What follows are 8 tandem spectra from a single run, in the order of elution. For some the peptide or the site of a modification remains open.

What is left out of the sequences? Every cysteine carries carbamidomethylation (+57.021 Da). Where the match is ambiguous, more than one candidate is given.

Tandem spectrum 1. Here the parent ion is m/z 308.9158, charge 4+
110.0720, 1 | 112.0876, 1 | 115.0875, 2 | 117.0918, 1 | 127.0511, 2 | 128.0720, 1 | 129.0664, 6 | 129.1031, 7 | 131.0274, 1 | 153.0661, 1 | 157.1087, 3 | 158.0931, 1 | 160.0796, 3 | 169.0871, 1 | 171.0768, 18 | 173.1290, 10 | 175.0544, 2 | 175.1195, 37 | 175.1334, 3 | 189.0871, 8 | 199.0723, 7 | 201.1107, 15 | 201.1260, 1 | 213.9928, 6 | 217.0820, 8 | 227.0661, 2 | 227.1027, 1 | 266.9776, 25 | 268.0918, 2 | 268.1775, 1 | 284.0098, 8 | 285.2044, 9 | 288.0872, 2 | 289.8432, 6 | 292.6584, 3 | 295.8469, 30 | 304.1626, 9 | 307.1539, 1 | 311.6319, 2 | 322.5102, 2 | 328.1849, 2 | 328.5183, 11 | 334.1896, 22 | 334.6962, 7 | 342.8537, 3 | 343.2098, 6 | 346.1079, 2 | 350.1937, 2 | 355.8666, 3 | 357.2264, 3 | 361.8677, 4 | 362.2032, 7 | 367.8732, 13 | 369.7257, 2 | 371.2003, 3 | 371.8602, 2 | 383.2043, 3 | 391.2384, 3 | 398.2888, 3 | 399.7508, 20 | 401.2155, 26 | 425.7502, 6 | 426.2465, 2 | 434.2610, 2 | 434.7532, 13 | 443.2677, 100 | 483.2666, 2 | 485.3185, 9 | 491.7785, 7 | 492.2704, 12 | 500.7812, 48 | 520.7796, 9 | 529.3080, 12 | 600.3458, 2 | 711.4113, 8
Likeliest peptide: MTDSLRKPER
ID confidence: almost certain
Close rivals: none found
Formula: C50H89N17O17S | Calculated monoisotopic mass: 1231.6343 Da | Neutral mass: 1231.634 Da
Annotation: 112.0876 imm R-NH3 | 157.1087 y1-H2O | 158.0931 y1-NH3 | 175.1195 y1 | 189.0871 internal TD-CO | 199.0723 internal TD-H2O | 201.1107 y3^2 | 217.0820 internal TD | 227.1027 internal PE | 285.2044 internal RK | 295.8469 y7^3 | 304.1626 y2 | 334.1896 y8^3 | 334.6962 y5-NH3^2 | 343.2098 y5^2 | 357.2264 internal SLR | 367.8732 y9^3 | 383.2043 y3-H2O | 391.2384 y6-NH3^2 | 398.2888 internal LRK | 399.7508 y6^2 | 401.2155 y3 | 434.2610 y7-H2O^2 | 434.7532 y7-NH3^2 | 443.2677 y7^2 | 485.3185 internal SLRK | 491.7785 y8-H2O^2 | 492.2704 y8-NH3^2 | 500.7812 y8^2 | 529.3080 y4

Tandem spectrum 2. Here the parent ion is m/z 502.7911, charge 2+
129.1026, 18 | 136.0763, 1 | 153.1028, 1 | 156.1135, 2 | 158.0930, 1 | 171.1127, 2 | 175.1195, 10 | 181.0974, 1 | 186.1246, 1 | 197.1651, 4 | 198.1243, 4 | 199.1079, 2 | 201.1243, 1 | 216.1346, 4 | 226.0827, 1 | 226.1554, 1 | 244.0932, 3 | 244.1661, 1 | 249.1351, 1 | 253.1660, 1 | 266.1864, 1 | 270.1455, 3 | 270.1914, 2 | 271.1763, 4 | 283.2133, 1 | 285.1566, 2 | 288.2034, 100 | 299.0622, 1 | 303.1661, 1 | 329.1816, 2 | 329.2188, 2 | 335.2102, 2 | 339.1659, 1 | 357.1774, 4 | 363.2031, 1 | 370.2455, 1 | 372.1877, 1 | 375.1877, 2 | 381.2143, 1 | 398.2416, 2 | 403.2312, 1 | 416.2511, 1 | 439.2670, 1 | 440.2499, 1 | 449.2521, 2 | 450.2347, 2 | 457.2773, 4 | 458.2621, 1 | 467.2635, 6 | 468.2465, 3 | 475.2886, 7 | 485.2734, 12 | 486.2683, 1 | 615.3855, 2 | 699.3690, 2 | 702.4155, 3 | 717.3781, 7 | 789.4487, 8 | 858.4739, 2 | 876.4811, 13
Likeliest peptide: KSSSLVDIR
ID confidence: almost certain
Close rivals: none found
Formula: C42H77N13O15 | Calculated monoisotopic mass: 1003.5662 Da | Neutral mass: 1003.568 Da
Annotation: 158.0930 y1-NH3 | 175.1195 y1 | 198.1243 b2-H2O | 199.1079 b2-NH3 | 201.1243 internal SL | 216.1346 b2 | 270.1914 y2-H2O | 271.1763 y2-NH3 | 285.1566 b3-H2O | 288.2034 y2 | 303.1661 b3 | 372.1877 b4-H2O | 375.1877 internal SSSL | 403.2312 y3 | 485.2734 b5-H2O | 615.3855 y5 | 699.3690 b7-H2O | 702.4155 y6 | 717.3781 b7 | 789.4487 y7 | 858.4739 y8-H2O | 876.4811 y8

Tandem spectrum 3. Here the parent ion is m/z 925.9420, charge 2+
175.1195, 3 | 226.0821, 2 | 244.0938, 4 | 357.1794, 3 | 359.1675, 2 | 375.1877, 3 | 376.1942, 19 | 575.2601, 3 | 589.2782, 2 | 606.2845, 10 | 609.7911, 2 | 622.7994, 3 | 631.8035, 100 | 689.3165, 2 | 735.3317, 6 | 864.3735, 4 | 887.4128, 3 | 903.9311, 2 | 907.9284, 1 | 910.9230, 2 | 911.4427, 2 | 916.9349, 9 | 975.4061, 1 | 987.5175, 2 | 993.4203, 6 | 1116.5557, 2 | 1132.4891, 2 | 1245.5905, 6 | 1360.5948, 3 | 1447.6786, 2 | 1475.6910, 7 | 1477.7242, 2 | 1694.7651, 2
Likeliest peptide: SSSLVDIREEETEGGSR
ID confidence: almost certain
Close rivals: none found
Formula: C73H123N23O33 | Calculated monoisotopic mass: 1849.8654 Da | Neutral mass: 1849.869 Da
Annotation: 175.1195 y1 | 244.0938 b3-H2O | 357.1794 b4-H2O | 359.1675 y4-NH3 | 375.1877 b4 | 376.1942 y4 | 575.2601 y10^2 | 589.2782 b6 | 606.2845 y6 | 622.7994 y11-H2O^2 | 631.8035 y11^2 | 689.3165 y12^2 | 735.3317 y7 | 864.3735 y8 | 916.9349 prec-H2O^2 | 975.4061 y9-H2O | 987.5175 b9 | 993.4203 y9 | 1116.5557 b10 | 1132.4891 y10-NH3 | 1245.5905 b11 | 1360.5948 y12-NH3 | 1475.6910 b13

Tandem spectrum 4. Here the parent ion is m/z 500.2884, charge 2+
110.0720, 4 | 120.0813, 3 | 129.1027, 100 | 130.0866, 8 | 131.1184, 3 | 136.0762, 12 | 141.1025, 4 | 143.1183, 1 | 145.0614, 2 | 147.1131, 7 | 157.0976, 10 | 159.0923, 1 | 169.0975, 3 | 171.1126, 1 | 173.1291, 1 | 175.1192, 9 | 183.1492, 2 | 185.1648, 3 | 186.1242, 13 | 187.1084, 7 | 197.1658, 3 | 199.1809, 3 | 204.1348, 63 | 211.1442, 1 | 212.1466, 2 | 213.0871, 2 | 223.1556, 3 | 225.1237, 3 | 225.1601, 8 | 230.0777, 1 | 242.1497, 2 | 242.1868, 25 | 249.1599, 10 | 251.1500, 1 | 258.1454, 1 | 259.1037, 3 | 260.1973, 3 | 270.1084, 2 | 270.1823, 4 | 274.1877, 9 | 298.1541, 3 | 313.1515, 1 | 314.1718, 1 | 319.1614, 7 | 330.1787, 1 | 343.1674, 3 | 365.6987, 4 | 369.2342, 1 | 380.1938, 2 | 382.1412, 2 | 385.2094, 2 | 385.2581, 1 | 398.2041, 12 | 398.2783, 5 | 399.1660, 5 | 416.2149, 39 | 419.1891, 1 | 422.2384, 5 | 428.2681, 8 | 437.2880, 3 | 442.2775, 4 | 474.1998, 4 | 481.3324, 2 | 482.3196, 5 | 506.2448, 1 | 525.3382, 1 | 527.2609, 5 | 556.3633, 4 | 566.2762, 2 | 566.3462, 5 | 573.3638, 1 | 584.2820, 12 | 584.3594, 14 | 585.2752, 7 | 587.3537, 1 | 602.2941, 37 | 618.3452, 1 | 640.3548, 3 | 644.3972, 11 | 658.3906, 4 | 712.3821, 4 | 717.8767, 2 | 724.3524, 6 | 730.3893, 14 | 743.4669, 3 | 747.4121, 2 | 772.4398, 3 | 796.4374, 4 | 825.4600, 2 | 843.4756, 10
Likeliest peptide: GVLKWPDGK
ID confidence: almost certain
Close rivals: none found
Formula: C47H74N12O12 | Calculated monoisotopic mass: 998.5549 Da | Neutral mass: 998.562 Da
Annotation: 129.1027 a2 | 130.0866 y1-NH3 | 147.1131 y1 | 157.0976 b2 | 159.0923 imm W | 186.1242 y2-H2O | 187.1084 y2-NH3 | 204.1348 y2 | 213.0871 internal PD | 242.1868 a3 | 270.1084 internal PDG | 270.1823 b3 | 319.1614 y3 | 365.6987 y6^2 | 398.2041 y4-H2O | 398.2783 b4 | 399.1660 internal WPD | 416.2149 y4 | 422.2384 y7^2 | 428.2681 internal LKW | 527.2609 internal KWPD | 556.3633 a5 | 566.3462 b5-H2O | 584.2820 y5-H2O | 584.3594 b5 | 602.2941 y5 | 712.3821 y6-H2O | 730.3893 y6 | 796.4374 b7 | 825.4600 y7-H2O | 843.4756 y7

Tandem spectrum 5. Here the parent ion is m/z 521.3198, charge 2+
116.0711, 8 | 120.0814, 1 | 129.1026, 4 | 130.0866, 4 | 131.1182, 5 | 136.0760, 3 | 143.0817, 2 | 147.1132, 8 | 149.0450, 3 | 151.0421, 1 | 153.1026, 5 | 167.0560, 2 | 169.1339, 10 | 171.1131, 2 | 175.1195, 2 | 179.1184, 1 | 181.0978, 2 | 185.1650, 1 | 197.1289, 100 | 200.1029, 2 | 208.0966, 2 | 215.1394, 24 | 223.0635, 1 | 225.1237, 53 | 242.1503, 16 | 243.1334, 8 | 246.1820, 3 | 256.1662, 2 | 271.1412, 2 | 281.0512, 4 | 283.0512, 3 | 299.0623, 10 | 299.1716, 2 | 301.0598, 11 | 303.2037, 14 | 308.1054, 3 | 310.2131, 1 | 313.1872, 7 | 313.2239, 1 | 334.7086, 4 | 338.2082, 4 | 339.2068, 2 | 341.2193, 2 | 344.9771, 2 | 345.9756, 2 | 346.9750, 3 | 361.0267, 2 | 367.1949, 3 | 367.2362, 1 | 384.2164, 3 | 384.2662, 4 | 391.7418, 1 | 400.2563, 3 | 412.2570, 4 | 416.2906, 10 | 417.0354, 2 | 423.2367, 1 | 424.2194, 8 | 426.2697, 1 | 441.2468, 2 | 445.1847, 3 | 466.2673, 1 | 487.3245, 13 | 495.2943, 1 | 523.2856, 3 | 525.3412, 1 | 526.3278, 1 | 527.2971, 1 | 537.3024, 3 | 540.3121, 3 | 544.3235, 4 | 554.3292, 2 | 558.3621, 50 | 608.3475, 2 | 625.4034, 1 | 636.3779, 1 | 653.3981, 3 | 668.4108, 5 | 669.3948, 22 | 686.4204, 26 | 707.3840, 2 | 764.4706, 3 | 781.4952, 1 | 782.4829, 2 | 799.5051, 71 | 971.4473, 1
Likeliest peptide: (ac)-TVLQAALGVK
ID confidence: almost certain
Close rivals: none found
Formula: C47H84N12O14 | Calculated monoisotopic mass: 1040.6230 Da | Neutral mass: 1040.625 Da
Annotation: 116.0711 a1 | 129.1026 y1-H2O | 130.0866 y1-NH3 | 143.0817 internal AA | 147.1132 y1 | 171.1131 internal LG | 200.1029 internal QA | 215.1394 a2 | 225.1237 b2-H2O | 242.1503 internal LQ | 243.1334 b2 | 246.1820 y2 | 256.1662 internal AAL | 271.1412 internal QAA | 303.2037 y3 | 313.1872 internal LQA | 338.2082 b3-H2O | 341.2193 internal VLQ | 391.7418 y8-NH3^2 | 400.2563 y8^2 | 412.2570 internal VLQA | 416.2906 y4 | 466.2673 b4-H2O | 487.3245 y5 | 537.3024 b5-H2O | 558.3621 y6 | 608.3475 b6-H2O | 669.3948 y7-NH3 | 686.4204 y7 | 782.4829 y8-NH3 | 799.5051 y8

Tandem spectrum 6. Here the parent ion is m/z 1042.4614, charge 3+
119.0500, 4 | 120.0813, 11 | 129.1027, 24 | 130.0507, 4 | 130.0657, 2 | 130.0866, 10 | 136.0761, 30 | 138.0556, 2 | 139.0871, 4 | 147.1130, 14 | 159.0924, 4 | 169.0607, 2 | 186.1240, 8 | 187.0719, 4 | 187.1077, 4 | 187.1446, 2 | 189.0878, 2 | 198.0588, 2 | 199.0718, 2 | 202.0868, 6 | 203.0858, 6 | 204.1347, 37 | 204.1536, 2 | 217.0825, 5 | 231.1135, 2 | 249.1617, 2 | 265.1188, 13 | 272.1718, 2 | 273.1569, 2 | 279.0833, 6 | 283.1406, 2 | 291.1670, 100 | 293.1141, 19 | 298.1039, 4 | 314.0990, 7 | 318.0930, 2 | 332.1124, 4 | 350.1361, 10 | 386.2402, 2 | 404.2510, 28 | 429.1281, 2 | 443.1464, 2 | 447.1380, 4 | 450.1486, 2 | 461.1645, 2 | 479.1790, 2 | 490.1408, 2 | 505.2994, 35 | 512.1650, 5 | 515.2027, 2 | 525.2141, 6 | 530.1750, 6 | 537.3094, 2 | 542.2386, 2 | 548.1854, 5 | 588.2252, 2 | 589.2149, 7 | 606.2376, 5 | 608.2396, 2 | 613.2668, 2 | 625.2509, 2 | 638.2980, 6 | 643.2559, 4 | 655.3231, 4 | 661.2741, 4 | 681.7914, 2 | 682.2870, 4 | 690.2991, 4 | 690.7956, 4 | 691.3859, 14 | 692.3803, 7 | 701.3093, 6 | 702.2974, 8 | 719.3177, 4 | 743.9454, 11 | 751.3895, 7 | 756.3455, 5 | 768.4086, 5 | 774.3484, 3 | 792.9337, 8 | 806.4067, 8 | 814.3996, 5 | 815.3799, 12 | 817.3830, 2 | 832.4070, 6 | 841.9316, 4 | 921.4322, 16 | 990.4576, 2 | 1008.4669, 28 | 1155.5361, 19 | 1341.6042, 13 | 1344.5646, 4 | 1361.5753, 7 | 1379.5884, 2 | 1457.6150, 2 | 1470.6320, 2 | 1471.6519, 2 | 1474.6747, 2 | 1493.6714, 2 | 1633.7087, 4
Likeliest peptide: MM(ox)GNGVLLSEDDTIYEGEFSDDWTLSGK
ID confidence: about even
Close rivals: M(ox)MGNGVLLSEDDTIYEGEFSDDWTLSGK [about even]
Neutral mass: 3124.362 Da
Annotation (best match): 120.0813 imm F | 129.1027 y1-H2O | 130.0866 y1-NH3 | 136.0761 imm Y | 147.1130 y1 | 159.0924 imm W | 169.0607 internal EG-H2O | 186.1240 y2-H2O | 187.0719 internal EG | 187.1077 y2-NH3 | 189.0878 internal SE-CO | 199.0718 internal SE-H2O | 204.1347 y2 | 217.0825 internal SE | 265.1188 internal YE-CO | 273.1569 y3-H2O | 279.0833 b2 | 291.1670 y3 | 293.1141 internal YE | 314.0990 internal SED-H2O | 318.0930 b3-H2O | 332.1124 internal SED | 350.1361 internal YEG | 386.2402 y4-H2O | 404.2510 y4 | 447.1380 internal SEDD | 450.1486 b4 | 479.1790 internal YEGE | 490.1408 b5-NH3 | 505.2994 y5 | 542.2386 b6-CH4SO | 588.2252 b6-H2O | 589.2149 b6-NH3 | 606.2376 b6 | 655.3231 b7-CH4SO | 691.3859 y6 | 701.3093 b7-H2O | 702.2974 b7-NH3 | 719.3177 b7 | 768.4086 b8-CH4SO | 806.4067 y7 | 814.3996 b8-H2O | 815.3799 b8-NH3 | 832.4070 b8 | 921.4322 y8 | 990.4576 y9-H2O | 1008.4669 y9 | 1155.5361 y10 | 1341.6042 y12 | 1361.5753 b13-H2O | 1379.5884 b13 | 1470.6320 y13 | 1633.7087 y14

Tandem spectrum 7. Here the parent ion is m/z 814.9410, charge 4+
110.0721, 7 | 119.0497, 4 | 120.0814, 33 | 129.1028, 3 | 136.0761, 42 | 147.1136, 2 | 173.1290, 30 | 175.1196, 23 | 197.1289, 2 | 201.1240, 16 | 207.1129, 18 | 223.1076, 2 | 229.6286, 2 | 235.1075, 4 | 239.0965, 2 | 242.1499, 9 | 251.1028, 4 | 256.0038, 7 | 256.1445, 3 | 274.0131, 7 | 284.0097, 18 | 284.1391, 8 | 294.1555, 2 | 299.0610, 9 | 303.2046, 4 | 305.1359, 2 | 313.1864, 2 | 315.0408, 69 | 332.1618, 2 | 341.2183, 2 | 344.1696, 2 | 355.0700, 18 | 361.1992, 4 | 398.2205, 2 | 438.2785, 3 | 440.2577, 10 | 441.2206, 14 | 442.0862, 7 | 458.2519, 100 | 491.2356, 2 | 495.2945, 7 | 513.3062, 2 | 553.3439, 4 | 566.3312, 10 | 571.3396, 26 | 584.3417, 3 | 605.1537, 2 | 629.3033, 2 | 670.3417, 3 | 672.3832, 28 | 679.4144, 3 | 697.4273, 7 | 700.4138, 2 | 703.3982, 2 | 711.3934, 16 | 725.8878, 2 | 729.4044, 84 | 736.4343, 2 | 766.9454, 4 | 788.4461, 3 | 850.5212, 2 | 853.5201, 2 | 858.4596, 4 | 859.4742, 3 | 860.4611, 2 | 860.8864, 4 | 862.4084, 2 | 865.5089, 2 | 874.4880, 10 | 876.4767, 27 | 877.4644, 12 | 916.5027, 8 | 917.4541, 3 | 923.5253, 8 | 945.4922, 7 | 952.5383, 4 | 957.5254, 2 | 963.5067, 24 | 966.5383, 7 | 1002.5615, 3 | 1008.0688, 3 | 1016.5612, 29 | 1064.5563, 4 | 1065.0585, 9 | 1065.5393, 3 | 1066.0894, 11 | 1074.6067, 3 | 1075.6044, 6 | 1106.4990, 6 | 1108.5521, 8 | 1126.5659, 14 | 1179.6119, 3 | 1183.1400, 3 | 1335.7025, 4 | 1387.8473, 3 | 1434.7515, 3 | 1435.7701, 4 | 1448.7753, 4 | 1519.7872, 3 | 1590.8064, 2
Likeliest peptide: TVLQAALGVKHGVLLTEDGEVYSFGTLPWR
ID confidence: almost certain
Close rivals: none found
Formula: C150H234N38O43 | Calculated monoisotopic mass: 3255.7292 Da | Neutral mass: 3255.735 Da
Annotation: 110.0721 imm H | 120.0814 imm F | 136.0761 imm Y | 173.1290 a2 | 175.1196 y1 | 201.1240 b2 | 207.1129 internal SF-CO | 223.1076 internal YS-CO | 229.6286 y3^2 | 235.1075 internal SF | 242.1499 internal LQ | 251.1028 internal YS | 256.1445 internal PW-CO | 284.1391 internal PW | 294.1555 internal HGV | 313.1864 internal LQA | 341.2183 internal VLQ | 344.1696 y2-NH3 | 361.1992 y2 | 441.2206 y3-NH3 | 458.2519 y3 | 495.2945 b5-H2O | 513.3062 b5 | 566.3312 b6-H2O | 571.3396 y4 | 584.3417 b6 | 672.3832 y5 | 679.4144 b7-H2O | 697.4273 b7 | 711.3934 y6-H2O | 729.4044 y6 | 736.4343 b8-H2O | 853.5201 b9 | 858.4596 y7-H2O | 876.4767 y7 | 923.5253 b18^2 | 945.4922 y8-H2O | 963.5067 y8 | 1016.5612 b20^2 | 1066.0894 b21^2 | 1108.5521 y9-H2O | 1126.5659 y9 | 1387.8473 b14 | 1448.7753 b28^2

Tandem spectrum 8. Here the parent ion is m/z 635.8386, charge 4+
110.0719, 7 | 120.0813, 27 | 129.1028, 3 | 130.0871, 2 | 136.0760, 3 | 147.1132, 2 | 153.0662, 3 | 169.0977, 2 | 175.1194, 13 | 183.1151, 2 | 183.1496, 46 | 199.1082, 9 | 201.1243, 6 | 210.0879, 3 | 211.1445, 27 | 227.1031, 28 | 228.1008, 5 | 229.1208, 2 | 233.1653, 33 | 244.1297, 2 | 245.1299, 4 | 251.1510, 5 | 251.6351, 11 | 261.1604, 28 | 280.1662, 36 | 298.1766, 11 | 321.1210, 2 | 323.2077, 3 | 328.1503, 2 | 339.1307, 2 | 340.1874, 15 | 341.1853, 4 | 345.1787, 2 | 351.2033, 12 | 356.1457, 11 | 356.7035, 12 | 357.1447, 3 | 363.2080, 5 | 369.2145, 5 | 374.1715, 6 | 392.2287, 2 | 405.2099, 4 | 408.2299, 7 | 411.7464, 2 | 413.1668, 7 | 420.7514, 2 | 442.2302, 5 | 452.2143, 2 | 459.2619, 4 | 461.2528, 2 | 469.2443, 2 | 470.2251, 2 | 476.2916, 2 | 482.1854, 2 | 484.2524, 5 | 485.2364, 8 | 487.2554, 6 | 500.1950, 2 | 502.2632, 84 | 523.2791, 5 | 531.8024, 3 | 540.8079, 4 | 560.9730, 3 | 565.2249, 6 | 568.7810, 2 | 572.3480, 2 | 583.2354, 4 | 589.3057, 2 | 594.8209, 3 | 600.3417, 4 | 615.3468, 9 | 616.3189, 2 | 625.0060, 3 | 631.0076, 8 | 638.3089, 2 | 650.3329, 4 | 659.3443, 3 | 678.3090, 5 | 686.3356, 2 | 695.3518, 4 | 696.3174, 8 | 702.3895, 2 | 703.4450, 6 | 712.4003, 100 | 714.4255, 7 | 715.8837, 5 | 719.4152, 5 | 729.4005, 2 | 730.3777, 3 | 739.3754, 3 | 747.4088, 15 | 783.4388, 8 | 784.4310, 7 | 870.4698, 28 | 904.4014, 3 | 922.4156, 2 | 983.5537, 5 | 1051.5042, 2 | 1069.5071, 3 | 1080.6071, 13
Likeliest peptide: FLFPELPEEGSTIPLSAPLPTER
ID confidence: almost certain
Close rivals: none found
Formula: C118H182N26O36 | Calculated monoisotopic mass: 2539.3210 Da | Neutral mass: 2539.325 Da
Annotation: 120.0813 imm F | 169.0977 internal AP | 175.1194 y1 | 183.1151 internal LS-H2O | 183.1496 internal LP-CO | 199.1082 internal PT | 201.1243 internal LS | 211.1445 internal LP | 227.1031 internal PE | 233.1653 a2 | 245.1299 internal FP | 251.6351 y4^2 | 261.1604 b2 | 280.1662 internal PLS-H2O | 298.1766 internal PLS | 328.1503 internal PTE | 340.1874 internal PEL | 356.1457 internal PEE | 356.7035 y6^2 | 369.2145 internal PLSA | 374.1715 internal FPE | 405.2099 y3 | 408.2299 b3 | 413.1668 internal PEEG | 484.2524 y4-H2O | 485.2364 y4-NH3 | 487.2554 internal LFPE | 502.2632 y4 | 531.8024 y10-H2O^2 | 540.8079 y10^2 | 615.3468 y5 | 616.3189 b5-H2O | 712.4003 y6 | 719.4152 a6 | 729.4005 b6-H2O | 747.4088 b6 | 783.4388 y7 | 870.4698 y8 | 983.5537 y9 | 1080.6071 y10

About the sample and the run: Organism: Homo sapiens. Protease: trypsin. Ions fragmented via HCD.